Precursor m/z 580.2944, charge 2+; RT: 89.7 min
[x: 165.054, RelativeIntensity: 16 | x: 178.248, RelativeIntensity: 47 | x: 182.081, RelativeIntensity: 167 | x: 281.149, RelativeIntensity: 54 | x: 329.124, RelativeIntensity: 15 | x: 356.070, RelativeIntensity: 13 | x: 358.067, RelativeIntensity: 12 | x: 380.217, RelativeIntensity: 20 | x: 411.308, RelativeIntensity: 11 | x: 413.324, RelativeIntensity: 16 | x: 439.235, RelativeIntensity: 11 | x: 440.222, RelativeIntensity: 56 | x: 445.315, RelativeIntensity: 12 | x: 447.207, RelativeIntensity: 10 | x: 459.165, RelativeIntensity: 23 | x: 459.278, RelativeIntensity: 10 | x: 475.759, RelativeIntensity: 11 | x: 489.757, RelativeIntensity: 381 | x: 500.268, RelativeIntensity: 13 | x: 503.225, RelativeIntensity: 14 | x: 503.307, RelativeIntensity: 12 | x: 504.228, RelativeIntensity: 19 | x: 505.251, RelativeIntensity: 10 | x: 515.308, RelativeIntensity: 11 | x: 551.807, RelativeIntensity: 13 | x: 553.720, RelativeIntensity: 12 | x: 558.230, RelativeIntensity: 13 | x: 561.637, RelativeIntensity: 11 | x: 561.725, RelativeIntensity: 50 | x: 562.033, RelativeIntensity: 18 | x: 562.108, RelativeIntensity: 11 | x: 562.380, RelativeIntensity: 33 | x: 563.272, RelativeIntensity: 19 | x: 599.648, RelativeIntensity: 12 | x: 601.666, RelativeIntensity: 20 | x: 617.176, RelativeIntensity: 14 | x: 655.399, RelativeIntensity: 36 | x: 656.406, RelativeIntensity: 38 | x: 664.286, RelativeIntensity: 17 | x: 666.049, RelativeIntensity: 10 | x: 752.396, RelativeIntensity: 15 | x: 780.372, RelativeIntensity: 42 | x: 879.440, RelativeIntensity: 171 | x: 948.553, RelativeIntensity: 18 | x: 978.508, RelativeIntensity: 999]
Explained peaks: 182.081: y1, 281.149: y2, 380.217: y3, 752.396: y6, 780.372: b6, 879.440: b7, 978.508: b8
Best candidate: FPYPFQVVY, 99%
Error: -0.6 ppm; Intensity explained: 58%; Backbone bonds with an ion: 4 of 8; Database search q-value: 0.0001; From protein: Tyrosine-protein kinase BTK (BTK, Q06187); Organism: Homo sapiens; Measured neutral mass: 1158.574 Da; Stretches of unproven order: F1-Y3, P4-Q6

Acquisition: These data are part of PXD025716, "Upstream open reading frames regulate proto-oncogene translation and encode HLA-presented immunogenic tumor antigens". The origin of the sample is Homo sapiens. Recorded for this sample: material: CD34-enriched hematopoietic progenitor cells from mobilized blood; clinical group: benign (no hematological malignancy); extract: HLA class I peptides (W6/32 immunoaffinity); method: nano-LC-MS/MS, Orbitrap Fusion Lumos, CID, positive. Data were acquired on peptides that had not been treated with a protease. Precursors were fragmented using CID.